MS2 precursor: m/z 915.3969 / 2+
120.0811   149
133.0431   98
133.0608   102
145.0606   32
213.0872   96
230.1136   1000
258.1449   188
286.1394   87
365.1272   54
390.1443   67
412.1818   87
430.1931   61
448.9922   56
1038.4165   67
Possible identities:
1) [+57.0215]-DLGSFSENMVVFGC[+57.0215]PN 0.35
Labelled peaks: 120.0811 F immonium, 133.0431 C(cam) immonium, 133.0608 y1, 145.0606 a1, 213.0872 y2-NH3, 230.1136 y2, 258.1449 a2, 286.1394 b2, 365.1272 internal FGC[+57.0215], 390.1443 y3, 412.1818 b4-H2O, 430.1931 b4, 1038.4165 b9

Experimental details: Species of origin: Equus caballus. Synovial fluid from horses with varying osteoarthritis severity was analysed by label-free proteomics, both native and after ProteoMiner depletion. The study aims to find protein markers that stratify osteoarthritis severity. Conditions of this sample: material: synovial fluid; extract: native (no depletion). The protein sample was treated with trypsin for digestion. Instrument | Q Exactive.